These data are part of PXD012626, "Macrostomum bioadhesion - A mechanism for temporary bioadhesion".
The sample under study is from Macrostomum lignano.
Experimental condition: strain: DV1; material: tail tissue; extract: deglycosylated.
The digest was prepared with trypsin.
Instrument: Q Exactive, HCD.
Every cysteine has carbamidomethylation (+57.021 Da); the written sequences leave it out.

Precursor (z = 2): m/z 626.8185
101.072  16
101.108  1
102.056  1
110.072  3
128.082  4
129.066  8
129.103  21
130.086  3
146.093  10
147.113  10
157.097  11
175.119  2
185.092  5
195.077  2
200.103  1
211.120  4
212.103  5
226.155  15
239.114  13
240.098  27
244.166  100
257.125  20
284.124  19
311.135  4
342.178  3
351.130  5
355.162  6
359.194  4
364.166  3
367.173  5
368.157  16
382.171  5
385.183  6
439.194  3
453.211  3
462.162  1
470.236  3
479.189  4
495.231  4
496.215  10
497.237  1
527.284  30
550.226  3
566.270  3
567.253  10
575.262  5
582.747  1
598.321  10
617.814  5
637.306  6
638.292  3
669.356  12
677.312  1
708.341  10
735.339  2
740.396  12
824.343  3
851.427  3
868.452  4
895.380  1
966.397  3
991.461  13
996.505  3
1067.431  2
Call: QQQQAAAPADPK
How sure: near certain, 99%
Could also be: none found
PTMs: none
Precursor mass error: +1.3 ppm
Intensity explained: 79%
Bonds covered: 9 of 11
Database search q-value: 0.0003
Observed mass: 1251.622 Da
Interpreted peaks:
- a1, 101.072
- imm K, 101.108
- y1-H2O, 129.103
- y1-NH3, 130.086
- y1, 147.113
- internal QA, 200.103
- y2-H2O, 226.155
- b2-H2O, 239.114
- b2-NH3, 240.098
- y2, 244.166
- b2, 257.125
- internal PAD, 284.124
- internal QAAA, 342.178
- internal APAD, 355.162
- y3, 359.194
- b3-H2O, 367.173
- b3-NH3, 368.157
- b3, 385.183
- b4-H2O, 495.231
- b4-NH3, 496.215
- y5, 527.284
- b5-H2O, 566.270
- b5-NH3, 567.253
- y6, 598.321
- p-H2O++, 617.814
- b6-H2O, 637.306
- b6-NH3, 638.292
- y7, 669.356
- b7-H2O, 708.341
- y8, 740.396
- y9-NH3, 851.427
- y9, 868.452
- b10-H2O, 991.461
- y10, 996.505